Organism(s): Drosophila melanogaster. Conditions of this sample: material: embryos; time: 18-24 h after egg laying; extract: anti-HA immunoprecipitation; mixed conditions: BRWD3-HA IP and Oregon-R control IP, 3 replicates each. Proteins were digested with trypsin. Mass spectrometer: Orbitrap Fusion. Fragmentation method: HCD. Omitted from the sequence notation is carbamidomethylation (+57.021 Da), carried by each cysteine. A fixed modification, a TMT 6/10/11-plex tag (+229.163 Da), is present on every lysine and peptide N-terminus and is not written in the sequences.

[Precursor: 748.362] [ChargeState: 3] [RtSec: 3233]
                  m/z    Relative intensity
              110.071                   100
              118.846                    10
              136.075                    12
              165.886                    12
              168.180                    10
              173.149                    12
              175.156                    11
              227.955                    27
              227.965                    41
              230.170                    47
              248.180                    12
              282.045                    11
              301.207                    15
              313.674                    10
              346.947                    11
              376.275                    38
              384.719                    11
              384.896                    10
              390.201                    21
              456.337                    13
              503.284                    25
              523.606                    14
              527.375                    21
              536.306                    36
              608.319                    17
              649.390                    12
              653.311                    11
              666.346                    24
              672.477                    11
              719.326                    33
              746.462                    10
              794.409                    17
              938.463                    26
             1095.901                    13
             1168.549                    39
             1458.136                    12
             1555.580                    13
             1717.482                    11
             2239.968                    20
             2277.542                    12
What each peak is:
y1 +K: 376.28
y2 +C: 536.31
y3 +L: 649.39
y5 +CE: 938.46
b1 +C: 390.20
b2 +L: 503.28
b3 +Y: 666.35
b4 +Q: 794.41
b8: 1168.55
b9²⁺ +H: 653.31
imm. H: 110.07
imm. Y: 136.08
whole tag: 230.17
Shortlist:
* CLYQTTGDHCELCK | high
Mods: only the fixed ones
Molecular formula: C88[13C]8H153N23[15N]2O30S3
Calculated mass: 2242.0586 Da
Share of listed intensity explained: 50%
Cleavages seen: 9 of 13
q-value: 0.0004
Protein: Laminin subunit beta-1 (LanB1, P11046)
Location: 1015-1028
Taxon: Drosophila melanogaster
Measured neutral mass: 2242.064 Da
Order not fixed by the main ion series: T5-D8, C10-E11